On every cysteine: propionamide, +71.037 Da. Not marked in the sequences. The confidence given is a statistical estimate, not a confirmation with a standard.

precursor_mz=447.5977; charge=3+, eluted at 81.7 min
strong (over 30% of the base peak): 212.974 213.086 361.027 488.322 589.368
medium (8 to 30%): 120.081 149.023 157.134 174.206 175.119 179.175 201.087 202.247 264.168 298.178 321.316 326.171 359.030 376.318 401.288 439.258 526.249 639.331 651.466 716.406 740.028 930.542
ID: EALPDILTSIIR (0.99)
Modifications: none
Molecular formula: C60H105N15O19
Calculated monoisotopic mass: 1339.7711 Da
Bond coverage: 7 of 11
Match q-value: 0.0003
Protein match: Lon protease homolog 2, peroxisomal (LONP2, Q3SX23)
Location: 181-192
Species: Bos taurus
Residues the ladder does not order: E1-A2, L3-D5
Fragment assignments: 175.119 -> y1 | 201.087 -> b2 | 326.171 -> internal-LPD | 401.288 -> y3 | 439.258 -> internal-LPDI | 488.322 -> y4 | 526.249 -> b5 | 589.368 -> y5 | 639.331 -> b6

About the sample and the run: Species: Bos taurus. Sample conditions: strain: German Holstein; material: kidney cortex and medulla; medium: total mixed ration, 15% crude protein. Peptides were generated by digestion with trypsin. Spectra from Q Exactive HF.